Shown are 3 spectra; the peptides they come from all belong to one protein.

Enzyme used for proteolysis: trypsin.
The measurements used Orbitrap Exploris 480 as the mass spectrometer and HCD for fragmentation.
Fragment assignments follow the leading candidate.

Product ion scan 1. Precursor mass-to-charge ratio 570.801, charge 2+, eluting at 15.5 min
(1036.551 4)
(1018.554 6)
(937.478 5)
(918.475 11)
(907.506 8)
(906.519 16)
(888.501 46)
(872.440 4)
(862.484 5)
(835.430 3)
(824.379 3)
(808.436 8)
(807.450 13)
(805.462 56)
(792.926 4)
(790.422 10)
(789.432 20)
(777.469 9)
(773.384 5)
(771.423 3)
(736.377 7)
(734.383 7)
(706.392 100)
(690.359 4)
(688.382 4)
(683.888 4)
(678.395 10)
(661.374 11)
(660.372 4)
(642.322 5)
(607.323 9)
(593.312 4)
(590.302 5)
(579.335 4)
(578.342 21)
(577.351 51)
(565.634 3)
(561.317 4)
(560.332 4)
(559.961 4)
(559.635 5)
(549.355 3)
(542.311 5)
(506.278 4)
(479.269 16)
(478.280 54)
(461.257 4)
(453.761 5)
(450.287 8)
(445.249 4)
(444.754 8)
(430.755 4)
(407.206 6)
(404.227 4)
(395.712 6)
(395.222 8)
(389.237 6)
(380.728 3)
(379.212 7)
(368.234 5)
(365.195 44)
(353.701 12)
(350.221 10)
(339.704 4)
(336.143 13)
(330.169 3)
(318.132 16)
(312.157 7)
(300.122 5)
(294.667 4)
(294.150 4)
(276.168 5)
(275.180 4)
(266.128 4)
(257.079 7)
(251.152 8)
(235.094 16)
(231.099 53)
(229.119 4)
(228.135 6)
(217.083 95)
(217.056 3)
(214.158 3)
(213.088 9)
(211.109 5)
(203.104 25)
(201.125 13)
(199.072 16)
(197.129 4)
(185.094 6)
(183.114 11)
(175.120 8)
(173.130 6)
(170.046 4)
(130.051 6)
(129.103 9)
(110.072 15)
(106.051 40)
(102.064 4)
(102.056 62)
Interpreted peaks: imm(E) (102.06) | y1 (106.05) | imm(H) (110.07) | internal VT-CO (173.13) | internal VT-H2O (183.11) | internal VT (201.13) | internal TE-CO (203.10) | b2-NH3 (211.11) | internal TE-H2O (213.09) | y2-H2O (217.08) | b2 (228.14) | internal VE (229.12) | internal TE (231.10) | y2 (235.09) | internal HL (251.15) | internal QH (266.13) | internal EVT-H2O (312.16) | y3-H2O (318.13) | internal EVT (330.17) | y3 (336.14) | internal HLV (350.22) | b6 2+ (353.70) | b3 (365.20) | internal QHL (379.21) | b8-H2O 2+ (444.75) | b8-NH3 2+ (445.25) | a4 (450.29) | b8 2+ (453.76) | b4-NH3 (461.26) | b4 (478.28) | a5 (549.36) | b5 (577.35) | a6 (678.40) | b6-H2O (688.38) | b6 (706.39) | a7 (777.47) | b7 (805.46) | b8-H2O (888.50) | b8 (906.52)
Leading candidate: VQHLVEVTES [99%]

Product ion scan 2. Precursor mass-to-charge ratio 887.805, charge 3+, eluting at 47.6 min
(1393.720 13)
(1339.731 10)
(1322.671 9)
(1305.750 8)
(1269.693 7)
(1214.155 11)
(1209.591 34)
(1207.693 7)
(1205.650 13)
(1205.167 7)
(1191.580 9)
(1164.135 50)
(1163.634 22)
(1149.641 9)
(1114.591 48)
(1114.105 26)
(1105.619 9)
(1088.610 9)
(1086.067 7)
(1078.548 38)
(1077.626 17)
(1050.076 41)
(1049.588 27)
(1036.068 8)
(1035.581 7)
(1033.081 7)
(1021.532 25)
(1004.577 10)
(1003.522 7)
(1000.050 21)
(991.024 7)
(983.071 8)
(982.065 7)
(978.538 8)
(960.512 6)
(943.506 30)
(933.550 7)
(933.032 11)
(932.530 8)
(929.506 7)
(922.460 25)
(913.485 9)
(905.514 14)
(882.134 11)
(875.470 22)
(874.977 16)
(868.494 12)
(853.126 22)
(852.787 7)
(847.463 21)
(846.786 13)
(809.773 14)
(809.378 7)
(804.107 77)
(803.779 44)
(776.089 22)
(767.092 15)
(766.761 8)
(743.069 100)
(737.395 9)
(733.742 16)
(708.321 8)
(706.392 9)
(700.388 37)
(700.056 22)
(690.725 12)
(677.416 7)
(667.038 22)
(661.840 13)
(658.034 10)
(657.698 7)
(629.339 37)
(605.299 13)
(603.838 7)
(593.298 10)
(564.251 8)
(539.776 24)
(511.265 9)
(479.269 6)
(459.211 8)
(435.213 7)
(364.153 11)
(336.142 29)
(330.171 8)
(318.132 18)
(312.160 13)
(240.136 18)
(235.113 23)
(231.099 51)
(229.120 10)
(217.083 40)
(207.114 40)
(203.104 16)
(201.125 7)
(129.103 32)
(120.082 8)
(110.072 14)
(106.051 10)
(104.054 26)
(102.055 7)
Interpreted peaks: imm(E) (102.06) | imm(M) (104.05) | y1 (106.05) | imm(H) (110.07) | imm(F) (120.08) | a2 (207.11) | y2-H2O (217.08) | b2 (235.11) | internal DTL-H2O (312.16) | y3-H2O (318.13) | internal DTL (330.17) | y3 (336.14) | b3 (364.15) | y4 (435.21) | internal EVTE (459.21) | b9 2+ (511.27) | b10 2+ (539.78) | y5 (564.25) | b5 (593.30) | b11 2+ (605.30) | b12 2+ (661.84) | b6 (708.32) | y21 3+ (766.76) | y21 3+ iso1 (767.09) | b7 (809.38) | y22 3+ (809.77) | b16 2+ (874.98) | p-NH3 3+ (882.13) | y8 (913.49) | b8 (922.46) | b17 2+ (943.51) | b18-H2O 2+ (991.02) | b18 2+ (1000.05) | b9-H2O (1003.52) | b9 (1021.53) | b19 2+ (1049.59) | b10 (1078.55) | b20 2+ (1114.11) | y21 2+ (1149.64) | b21 2+ (1163.63) | b21 2+ iso1 (1164.14) | b11-H2O (1191.58) | b22-H2O 2+ (1205.17) | b22-NH3 2+ (1205.65) | b11 (1209.59) | b22 2+ (1214.16) | b23-H2O 2+ (1269.69) | b12 (1322.67) | y12 (1339.73) | b13 (1393.72)
Leading candidate: SFEKTDTLVGMIAKVQHLVEVTES [99%]

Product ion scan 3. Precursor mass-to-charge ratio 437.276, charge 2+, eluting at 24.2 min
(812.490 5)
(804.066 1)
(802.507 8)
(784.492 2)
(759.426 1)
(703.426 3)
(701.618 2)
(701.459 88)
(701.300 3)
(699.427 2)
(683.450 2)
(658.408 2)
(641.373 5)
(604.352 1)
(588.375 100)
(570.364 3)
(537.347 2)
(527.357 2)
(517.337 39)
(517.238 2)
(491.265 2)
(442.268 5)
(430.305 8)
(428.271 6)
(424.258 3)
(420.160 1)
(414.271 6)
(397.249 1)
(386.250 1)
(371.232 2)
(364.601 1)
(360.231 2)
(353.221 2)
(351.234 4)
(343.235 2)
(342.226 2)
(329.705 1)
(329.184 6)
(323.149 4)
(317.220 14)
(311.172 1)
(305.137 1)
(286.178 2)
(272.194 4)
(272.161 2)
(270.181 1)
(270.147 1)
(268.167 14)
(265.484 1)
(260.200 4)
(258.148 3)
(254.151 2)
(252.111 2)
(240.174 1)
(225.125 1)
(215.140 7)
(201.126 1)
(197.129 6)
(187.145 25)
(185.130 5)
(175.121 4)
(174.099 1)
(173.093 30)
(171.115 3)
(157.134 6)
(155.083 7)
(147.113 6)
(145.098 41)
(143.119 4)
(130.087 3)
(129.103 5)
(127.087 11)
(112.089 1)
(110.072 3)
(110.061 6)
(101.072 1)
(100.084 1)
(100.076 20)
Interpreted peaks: y1-H2O (129.10) | y1-NH3 (130.09) | internal LG-CO (143.12) | a2 (145.10) | y1 (147.11) | b2-H2O (155.08) | internal LA-CO (157.13) | internal LG (171.12) | b2 (173.09) | internal LA (185.13) | internal TL-CO (187.15) | internal TL-H2O (197.13) | internal SL (201.13) | internal TL (215.14) | internal LAS-H2O (254.15) | internal SLG (258.15) | y2 (260.20) | b3-H2O (268.17) | internal LAS (272.16) | b3 (286.18) | y3 (317.22) | internal ASLG (329.18) | y7-H2O 2+ (342.23) | y7 2+ (351.23) | internal SLGL (371.23) | p-H2O 2+ (428.27) | y4 (430.31) | y5 (517.34) | y6-H2O (570.36) | y6 (588.38) | y7-H2O (683.45) | y7 (701.46) | y8-H2O (784.49) | y8 (802.51)
Leading candidate: ATLASLGLK [99%]

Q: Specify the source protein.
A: 50S ribosomal protein L30 (C3Y92_14860, A0A4P6HMZ5, Solidesulfovibrio carbinolicus).

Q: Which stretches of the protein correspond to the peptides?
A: ATLASLGLK (21-29), SFEKTDTLVGMIAKVQHLVEVTES (36-59), VQHLVEVTES (50-59).

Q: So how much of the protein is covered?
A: Coverage 56% (33/59 residues).